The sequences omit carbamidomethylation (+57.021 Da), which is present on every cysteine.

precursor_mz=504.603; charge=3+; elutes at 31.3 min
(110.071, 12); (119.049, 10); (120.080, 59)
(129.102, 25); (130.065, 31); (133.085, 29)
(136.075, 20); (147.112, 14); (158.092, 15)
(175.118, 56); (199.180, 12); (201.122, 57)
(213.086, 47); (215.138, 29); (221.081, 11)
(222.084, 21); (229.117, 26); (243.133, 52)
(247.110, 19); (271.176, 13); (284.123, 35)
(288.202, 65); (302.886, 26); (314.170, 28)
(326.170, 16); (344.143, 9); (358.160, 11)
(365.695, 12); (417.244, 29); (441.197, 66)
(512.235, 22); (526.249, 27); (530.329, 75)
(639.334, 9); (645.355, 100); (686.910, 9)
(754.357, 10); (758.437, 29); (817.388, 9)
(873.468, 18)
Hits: {"LEAPDIDLDLELR": "very high"}
Molecular formula: C66H110N16O24
Bonds covered: 10 of 12
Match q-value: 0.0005
Precursor neutral mass: 1510.787 Da
Assignments: 645.36 y5, 530.33 y4, 441.20 int(PDID), 288.20 y2, 201.12 int(DI-CO), 175.12 y1, 243.13 b2, 213.09 int(PD), 284.12 int(APD), 215.14 a2, 758.44 y6, 417.24 y3, 314.17 b3, 526.25 b5, 229.12 int(DI), 873.47 y7, 326.17 int(PDI), 158.09 y1-NH3, 271.18 y2-NH3, 358.16 int(DLE), 754.36 b7, 344.14 int(DID), 639.33 b6

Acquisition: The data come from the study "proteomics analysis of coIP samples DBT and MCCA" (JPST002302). Organism: Mus musculus. Recorded for this sample: genotype: wild type; treatment: anti-MCCA antibody pull-down. Digestion: trypsin. Instrument used: Q Exactive. Fragmentation used: HCD.